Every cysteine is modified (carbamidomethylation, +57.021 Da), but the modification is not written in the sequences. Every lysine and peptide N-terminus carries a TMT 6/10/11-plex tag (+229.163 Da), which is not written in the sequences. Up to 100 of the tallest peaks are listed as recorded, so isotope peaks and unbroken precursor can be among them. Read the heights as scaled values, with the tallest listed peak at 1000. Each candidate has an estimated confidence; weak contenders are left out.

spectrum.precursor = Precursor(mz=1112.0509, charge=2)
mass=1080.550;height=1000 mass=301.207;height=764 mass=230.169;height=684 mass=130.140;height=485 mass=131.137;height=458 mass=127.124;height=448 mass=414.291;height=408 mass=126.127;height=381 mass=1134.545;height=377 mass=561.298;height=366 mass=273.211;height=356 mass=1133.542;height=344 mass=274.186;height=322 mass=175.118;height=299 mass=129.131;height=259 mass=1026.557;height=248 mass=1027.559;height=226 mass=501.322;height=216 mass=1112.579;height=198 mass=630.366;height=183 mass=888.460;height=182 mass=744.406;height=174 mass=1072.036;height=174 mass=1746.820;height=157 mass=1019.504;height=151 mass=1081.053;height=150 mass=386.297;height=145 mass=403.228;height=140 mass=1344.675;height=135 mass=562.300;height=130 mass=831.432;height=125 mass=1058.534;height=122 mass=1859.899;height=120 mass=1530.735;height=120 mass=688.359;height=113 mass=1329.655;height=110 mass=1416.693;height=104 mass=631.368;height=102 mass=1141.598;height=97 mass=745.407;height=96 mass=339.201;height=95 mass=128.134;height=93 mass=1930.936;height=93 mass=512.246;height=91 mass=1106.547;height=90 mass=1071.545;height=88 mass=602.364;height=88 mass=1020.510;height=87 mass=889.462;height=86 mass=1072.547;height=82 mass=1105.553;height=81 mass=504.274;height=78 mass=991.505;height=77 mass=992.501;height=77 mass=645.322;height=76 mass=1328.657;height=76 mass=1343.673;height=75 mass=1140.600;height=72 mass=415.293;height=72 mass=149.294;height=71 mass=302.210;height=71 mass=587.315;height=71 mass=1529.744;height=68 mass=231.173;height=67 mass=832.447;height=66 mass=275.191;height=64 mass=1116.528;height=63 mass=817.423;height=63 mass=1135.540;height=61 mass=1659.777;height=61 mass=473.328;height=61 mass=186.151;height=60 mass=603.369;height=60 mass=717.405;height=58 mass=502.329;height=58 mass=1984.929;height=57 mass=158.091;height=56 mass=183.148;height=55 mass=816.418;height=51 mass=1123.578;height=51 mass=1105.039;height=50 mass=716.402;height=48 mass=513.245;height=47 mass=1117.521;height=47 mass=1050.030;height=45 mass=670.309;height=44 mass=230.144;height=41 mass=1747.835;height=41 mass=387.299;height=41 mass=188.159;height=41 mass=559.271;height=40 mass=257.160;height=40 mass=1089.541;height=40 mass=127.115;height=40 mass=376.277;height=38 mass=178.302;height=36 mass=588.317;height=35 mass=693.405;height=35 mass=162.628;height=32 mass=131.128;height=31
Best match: ALSENSGMNPIQTM[+15.9949]TEVR [98%]
Modified residues: oxidation on M14
Elemental formula: C88[13C]4H156N25[15N]O33S2
Calculated monoisotopic mass: 2222.0874 Da
Matched intensity: 68%
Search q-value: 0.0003
Residues whose order the peaks leave open: P10-I11, Q12-M14
Matched peaks:
  301.207 b1
  230.169 whole tag
  130.140 reporter
  131.137 reporter
  127.124 reporter
  414.291 b2
  126.127 reporter
  1134.545 b9 isotope
  273.211 a1
  1133.542 b9
  274.186 y2
  175.118 y1
  129.131 reporter
  1026.557 y9-CH4SO
  1027.559 y9-CH4SO isotope
  501.322 b3
  630.366 b4
  888.460 b7
  744.406 b5
  1019.504 b8
  386.297 a2
  403.228 y3
  831.432 b6
  688.359 y6-CH4SO
  1329.655 y12-CH4SO isotope
  631.368 b4 isotope
  1141.598 y10-CH4SO isotope
  745.407 b5 isotope
  339.201 internal-PIQ
  128.134 reporter
  1106.547 a9 isotope
  602.364 a4
  1020.510 b8 isotope
  889.462 b7 isotope
  1105.553 a9
  504.274 y4
  991.505 a8
  992.501 a8 isotope
  1328.657 y12-CH4SO
  1343.673 b11
  1140.600 y10-CH4SO
  415.293 b2 isotope
  302.210 b1 isotope
  587.315 y5-CH4SO
  231.173 whole tag isotope
  275.191 y2 isotope
  1135.540 b9 2nd isotope
  473.328 a3
  603.369 a4 isotope
  502.329 b3 isotope
  158.091 y1-NH3
  816.418 y7-CH4SO
  387.299 a2 isotope
  257.160 y2-NH3
  588.317 y5-CH4SO isotope

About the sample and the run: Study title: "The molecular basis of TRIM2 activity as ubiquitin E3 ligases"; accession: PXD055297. Organisms in this study: Homo sapiens and Mus musculus. For digestion, trypsin was used. Fragmentation method: HCD.